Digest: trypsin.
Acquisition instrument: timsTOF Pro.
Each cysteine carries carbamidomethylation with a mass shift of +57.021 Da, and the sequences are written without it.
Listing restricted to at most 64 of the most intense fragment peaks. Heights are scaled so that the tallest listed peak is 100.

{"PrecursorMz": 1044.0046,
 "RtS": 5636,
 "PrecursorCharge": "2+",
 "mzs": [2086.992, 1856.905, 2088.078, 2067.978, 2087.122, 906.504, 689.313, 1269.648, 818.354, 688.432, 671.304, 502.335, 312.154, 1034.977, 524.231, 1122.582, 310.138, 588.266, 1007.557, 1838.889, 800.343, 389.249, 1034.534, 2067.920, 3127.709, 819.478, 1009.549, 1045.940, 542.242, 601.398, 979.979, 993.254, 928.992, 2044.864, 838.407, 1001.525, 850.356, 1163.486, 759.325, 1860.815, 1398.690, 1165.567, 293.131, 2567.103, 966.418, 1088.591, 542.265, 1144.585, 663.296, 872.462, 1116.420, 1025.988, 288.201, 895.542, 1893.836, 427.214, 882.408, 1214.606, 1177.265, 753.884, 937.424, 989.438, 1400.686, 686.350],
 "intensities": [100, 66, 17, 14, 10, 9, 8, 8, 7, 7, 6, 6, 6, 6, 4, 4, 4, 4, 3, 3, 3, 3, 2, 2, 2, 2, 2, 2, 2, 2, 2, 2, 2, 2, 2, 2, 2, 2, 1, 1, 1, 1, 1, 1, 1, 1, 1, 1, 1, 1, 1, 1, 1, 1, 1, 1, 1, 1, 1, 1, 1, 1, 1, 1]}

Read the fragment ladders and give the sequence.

Given a precursor m/z of 1044.0046 and a charge of 2+, the neutral mass equals 2085.995 Da.

y ladder as read from the C-terminus, with water plus a proton (19.018) as the base:
y2 288.201: +269.183 = maybe L/I + R; order not shown
y3 389.249: +101.048 = T
y4 502.335: +113.086 = L/I
y5 601.398: +99.063 = V
y6 688.432: +87.034 = S
y7 819.478: +131.046 = M
y8 906.504: +87.026 = S
y9 1007.557: +101.053 = T
y10 1122.582: +115.025 = D
y11 1269.648: +147.066 = F
y12 1398.690: +129.042 = E
y ion 1856.905: +458.215 = an unassigned stretch
Last y ion to whole peptide (MH+): 230.10 = maybe E + T, or M + V; order not shown

b ions: N-terminus first, starting mass one proton (1.007):
b ion 427.214: +426.207 = an unassigned stretch
b ion 542.242: +115.028 = D
b ion 689.313: +147.071 = F
b ion 818.354: +129.041 = E

The complement of y 1856.905 lies 196.11 from b 427.214: maybe P + V; order not shown

Putting the steps together: {230.10}{196.11}DFEFDTSMSVLT{269.183}. This is not a full sequence. Mass does not tell L from I, so L stands for either.

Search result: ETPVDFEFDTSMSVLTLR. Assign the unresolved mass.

230.10 = ET (calculated 230.090)
196.11 = PV (calculated 196.121)
269.183 = LR (calculated 269.185)
Its calculated mass is 2085.993 Da, and the precursor gives 2085.995.

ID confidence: 0.99
Interpreted peaks: 288.201 (y_2) | 310.138 (b_3-H2O) | 312.154 (int. PVD) | 389.249 (y_3) | 427.214 (b_4) | 502.335 (y_4) | 524.231 (b_5-H2O) | 542.242 (b_5) | 588.266 (int. PVDFE) | 601.398 (y_5) | 671.304 (b_6-H2O) | 688.432 (y_6) | 689.313 (b_6) | 800.343 (b_7-H2O) | 818.354 (b_7) | 819.478 (y_7) | 906.504 (y_8) | 1007.557 (y_9) | 1122.582 (y_10) | 1163.486 (b_10-H2O) | 1269.648 (y_11) | 1398.690 (y_12) | 1838.889 (y_16-H2O) | 1856.905 (y_16) | 2086.992 (p)